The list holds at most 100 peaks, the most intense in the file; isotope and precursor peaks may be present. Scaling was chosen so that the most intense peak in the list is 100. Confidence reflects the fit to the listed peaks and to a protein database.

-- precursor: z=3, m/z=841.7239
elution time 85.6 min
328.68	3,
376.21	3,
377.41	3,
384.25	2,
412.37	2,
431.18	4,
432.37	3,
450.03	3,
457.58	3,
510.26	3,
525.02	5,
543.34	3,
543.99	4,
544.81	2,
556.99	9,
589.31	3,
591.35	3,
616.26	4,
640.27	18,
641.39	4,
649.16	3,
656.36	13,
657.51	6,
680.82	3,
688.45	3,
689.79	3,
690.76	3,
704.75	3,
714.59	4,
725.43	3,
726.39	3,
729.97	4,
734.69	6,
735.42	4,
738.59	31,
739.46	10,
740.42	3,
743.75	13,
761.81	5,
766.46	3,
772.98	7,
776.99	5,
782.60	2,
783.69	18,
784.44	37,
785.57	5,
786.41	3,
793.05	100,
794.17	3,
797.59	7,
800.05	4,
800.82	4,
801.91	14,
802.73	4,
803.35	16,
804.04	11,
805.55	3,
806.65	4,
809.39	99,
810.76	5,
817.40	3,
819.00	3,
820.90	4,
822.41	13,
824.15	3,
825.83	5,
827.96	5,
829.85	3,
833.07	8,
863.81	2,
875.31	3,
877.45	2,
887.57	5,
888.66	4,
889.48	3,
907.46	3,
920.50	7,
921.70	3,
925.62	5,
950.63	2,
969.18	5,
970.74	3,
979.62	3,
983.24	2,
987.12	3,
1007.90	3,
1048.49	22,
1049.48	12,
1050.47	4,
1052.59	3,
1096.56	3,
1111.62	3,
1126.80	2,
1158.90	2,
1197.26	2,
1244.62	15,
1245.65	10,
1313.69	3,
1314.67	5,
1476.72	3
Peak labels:
y3 +QQR	431.18
y5 +PQ	656.36
y10^2+	556.99
y11^2+ +S[+79.9663]	640.27
y13^2+ +PV	738.59
b2 +[+229.1629]-LS[+79.9663]	510.26
b4 +PQ	735.42
b6 +GQ	920.50
b7 +Q	1048.49
b9 +PV	1244.62
y15-H3PO4^2+	817.40
b2-H3PO4	412.37
b3-H2O	589.31
b6-H3PO4	822.41
b10-H3PO4	1313.69
precursor-H3PO4^3+	809.39
b6 M+1	921.70
b7 M+1	1049.48
b9 M+1	1245.65
ID: [+229.1629]-LS[+79.9663]PQGQQPVS[+79.9663]PQSGSPQQQR
Probability correct: 95%
Formula: C96[13C]4H166N31[15N]O40P2; Calculated mass: 2522.1519 Da; Precursor mass error: -0.8 ppm; Protein: Synapsin-3 (Syn3, Q8JZP2); Location: 460-479; Species: Mus musculus; Observed mass: 2522.150 Da; Stretches of unproven order: L1-S2, P3-Q4, G5-Q6, P8-V9, P11-S15, P16-Q17, Q18-R20

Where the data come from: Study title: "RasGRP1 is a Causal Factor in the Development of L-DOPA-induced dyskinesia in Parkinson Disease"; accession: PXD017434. The sample derives from Mus musculus. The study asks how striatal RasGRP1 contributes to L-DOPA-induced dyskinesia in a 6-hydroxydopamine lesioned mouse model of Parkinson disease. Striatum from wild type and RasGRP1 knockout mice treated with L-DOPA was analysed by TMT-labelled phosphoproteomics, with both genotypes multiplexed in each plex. Recorded for this sample: material: striatum; treatment: L-DOPA; extract: phosphopeptide enrichment (Fe-NTA). Digestion protease: trypsin. Fragmentation by CID; spectra measured on Orbitrap Fusion. Fragments were measured at unit resolution, so match them within 0.5 m/z.